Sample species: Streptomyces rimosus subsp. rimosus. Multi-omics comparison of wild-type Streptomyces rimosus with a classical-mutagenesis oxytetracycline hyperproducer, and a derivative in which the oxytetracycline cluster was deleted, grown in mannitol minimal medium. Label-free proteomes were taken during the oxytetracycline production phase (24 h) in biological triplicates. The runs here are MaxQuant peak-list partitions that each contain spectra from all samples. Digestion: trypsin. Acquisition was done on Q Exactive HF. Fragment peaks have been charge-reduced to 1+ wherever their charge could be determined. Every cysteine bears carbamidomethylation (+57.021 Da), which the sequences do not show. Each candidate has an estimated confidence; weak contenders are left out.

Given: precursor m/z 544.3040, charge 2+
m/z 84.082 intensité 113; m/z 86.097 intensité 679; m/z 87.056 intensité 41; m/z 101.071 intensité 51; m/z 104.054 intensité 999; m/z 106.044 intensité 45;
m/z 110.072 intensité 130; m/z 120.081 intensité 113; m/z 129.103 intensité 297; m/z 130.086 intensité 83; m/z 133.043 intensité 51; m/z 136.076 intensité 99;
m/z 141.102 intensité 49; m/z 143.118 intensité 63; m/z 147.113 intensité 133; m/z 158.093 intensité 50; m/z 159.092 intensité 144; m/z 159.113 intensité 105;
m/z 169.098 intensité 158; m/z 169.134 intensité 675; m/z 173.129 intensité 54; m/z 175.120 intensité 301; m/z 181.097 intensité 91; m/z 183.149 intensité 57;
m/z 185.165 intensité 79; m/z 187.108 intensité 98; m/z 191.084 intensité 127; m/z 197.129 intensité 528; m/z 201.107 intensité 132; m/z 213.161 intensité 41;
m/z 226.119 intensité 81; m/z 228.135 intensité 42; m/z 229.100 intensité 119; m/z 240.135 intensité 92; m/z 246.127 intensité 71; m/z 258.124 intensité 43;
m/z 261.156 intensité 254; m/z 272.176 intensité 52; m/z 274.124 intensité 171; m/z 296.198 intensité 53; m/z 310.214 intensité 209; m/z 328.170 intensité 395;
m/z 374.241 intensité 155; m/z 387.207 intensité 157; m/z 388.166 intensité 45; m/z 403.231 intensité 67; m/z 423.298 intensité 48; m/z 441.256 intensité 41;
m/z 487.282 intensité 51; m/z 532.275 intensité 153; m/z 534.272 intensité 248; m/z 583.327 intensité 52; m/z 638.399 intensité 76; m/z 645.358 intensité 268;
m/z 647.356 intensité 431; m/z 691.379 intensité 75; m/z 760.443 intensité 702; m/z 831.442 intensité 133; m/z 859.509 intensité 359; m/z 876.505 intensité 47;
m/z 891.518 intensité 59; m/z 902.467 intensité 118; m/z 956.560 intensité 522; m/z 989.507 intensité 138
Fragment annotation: 104.054 (Imm-M); 760.443 (y6); 86.097 (Imm-L/I); 169.134 (internal PV-CO); 197.129 (internal PV); 956.560 (y8); 647.356 (y5); 328.170 (b3); 859.509 (y7); 129.103 (y1-H2O); 261.156 (y2); 534.272 (y4); 310.214 (internal PVI); 274.124 (internal LC); 387.207 (internal ILC); 374.241 (y3); 147.113 (y1); 201.107 (a2); 229.100 (b2); 84.082 (Imm-K-NH3); 130.086 (y1-NH3); 185.165 (internal VI-CO); 246.127 (internal LC-CO); 583.327 (internal PVILC); 133.043 (Imm-C(cam)); 423.298 (internal PVIL); 388.166 (internal CIN); 228.135 (internal IN); 441.256 (b4); 213.161 (internal VI); 87.056 (Imm-N)
Best match: MPVILCINK - confident
Molecular formula: C48H86N12O12S2 | Calculated mass: 1086.5930 Da | Cleavages seen: 8 of 8 | Species: Streptomyces rimosus | Order taken from the database: none